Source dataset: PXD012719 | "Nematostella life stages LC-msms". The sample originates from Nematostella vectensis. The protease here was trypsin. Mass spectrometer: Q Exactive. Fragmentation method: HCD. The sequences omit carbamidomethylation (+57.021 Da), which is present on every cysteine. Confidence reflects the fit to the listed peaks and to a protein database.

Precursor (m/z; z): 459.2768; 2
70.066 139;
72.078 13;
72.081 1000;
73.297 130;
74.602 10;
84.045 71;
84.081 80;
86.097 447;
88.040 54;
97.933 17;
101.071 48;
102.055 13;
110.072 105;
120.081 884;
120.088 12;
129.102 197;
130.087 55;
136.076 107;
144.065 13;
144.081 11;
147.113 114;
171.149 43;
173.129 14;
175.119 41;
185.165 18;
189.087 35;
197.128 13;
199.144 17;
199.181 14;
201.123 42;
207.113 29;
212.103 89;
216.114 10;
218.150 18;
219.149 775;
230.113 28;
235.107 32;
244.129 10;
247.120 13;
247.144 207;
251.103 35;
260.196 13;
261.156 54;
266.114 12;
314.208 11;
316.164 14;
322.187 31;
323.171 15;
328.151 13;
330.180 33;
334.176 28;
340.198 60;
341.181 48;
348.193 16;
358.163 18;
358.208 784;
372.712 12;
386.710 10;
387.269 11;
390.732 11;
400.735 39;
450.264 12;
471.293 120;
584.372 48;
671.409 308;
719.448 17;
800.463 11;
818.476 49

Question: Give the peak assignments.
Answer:
- 147.11: y1
- 261.16: y2
- 358.21: y3
- 471.29: y4
- 584.37: y5
- 671.41: y6
- 818.48: y7
- 247.14: b2
- 334.18: b3
- 129.10: y1-H2O
- 130.09: y1-NH3
- 244.13: y2-NH3
- 340.20: y3-H2O
- 341.18: y3-NH3
- 800.46: y7-H2O
- 400.74: y7-H2O^2
- 316.16: b3-H2O
- 219.15: a2
- 173.13: SL-CO internal
- 201.12: SL internal
- 207.11: FS-CO internal
- 212.10: PN internal
- 235.11: FS internal
- 314.21: SLL internal
- 330.18: FSL-H2O internal
- 348.19: FSL internal
- 70.07: imm P
- 72.08: imm V
- 84.08: imm K-NH3
- 86.10: imm L/I
- 120.08: imm F

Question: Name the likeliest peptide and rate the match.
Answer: VFSLLPNK (confidence 99%)

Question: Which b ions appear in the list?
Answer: b2 and b3.

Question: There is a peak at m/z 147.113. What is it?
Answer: m/z 147.113, ion y1, the last residue (K), charge 1+.

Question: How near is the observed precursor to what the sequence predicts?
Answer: Referenced to the computed m/z of 459.2764, the error is +0.9 ppm.